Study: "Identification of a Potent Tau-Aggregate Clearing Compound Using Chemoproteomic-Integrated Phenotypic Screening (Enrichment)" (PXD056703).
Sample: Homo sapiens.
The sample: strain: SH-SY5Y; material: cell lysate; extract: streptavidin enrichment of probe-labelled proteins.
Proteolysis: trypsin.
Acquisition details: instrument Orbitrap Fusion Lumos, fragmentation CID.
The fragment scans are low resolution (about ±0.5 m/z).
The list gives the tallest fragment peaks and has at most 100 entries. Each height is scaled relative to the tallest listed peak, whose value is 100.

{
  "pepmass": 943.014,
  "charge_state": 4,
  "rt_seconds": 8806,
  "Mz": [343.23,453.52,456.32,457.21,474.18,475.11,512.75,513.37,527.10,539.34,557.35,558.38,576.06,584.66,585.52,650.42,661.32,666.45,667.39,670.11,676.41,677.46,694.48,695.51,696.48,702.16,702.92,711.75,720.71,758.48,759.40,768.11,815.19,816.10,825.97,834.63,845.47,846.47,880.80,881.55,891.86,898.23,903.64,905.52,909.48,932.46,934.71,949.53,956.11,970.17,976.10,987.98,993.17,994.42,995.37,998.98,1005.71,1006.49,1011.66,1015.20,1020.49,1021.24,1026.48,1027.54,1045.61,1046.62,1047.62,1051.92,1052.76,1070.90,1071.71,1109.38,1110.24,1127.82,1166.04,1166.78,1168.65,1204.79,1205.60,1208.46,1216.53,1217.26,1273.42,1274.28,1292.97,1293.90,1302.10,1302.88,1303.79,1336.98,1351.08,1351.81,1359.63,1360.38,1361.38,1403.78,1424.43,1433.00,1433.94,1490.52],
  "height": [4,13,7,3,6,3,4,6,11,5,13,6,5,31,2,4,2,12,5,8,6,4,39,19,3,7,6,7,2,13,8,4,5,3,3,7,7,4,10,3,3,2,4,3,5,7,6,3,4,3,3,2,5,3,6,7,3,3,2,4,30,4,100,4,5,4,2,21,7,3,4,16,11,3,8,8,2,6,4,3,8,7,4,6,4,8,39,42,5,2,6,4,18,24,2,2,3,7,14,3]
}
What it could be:
- (+229.16)-IITHPNFN(+0.98)GNTLDNDIMLIK(+229.16)LSSPATLNSR [60%]
- (+229.16)-IITHPNFNGN(+0.98)TLDNDIMLIK(+229.16)LSSPATLNSR [20%]
- (+229.16)-IITHPNFNGNTLDN(+0.98)DIMLIK(+229.16)LSSPATLNSR [10%]
The peaks do not settle the modification site.
Peak labels for the first candidate:
661.32  y6
758.48  y7
845.47  y8
932.46  y9
1045.61  y10
880.80  y14++
1051.92  y17++
1109.38  y18++
1166.04  y19++
1273.42  y21++
1302.10  y22++
1359.63  y23++
343.23  b1
456.32  b2
557.35  b3
694.48  b4
905.52  b6
453.52  b6++
527.10  b7++
584.66  b8++
676.41  b4-H2O
666.45  a4
558.38  b3 13C
695.51  b4 13C
759.40  y7 13C
846.47  y8 13C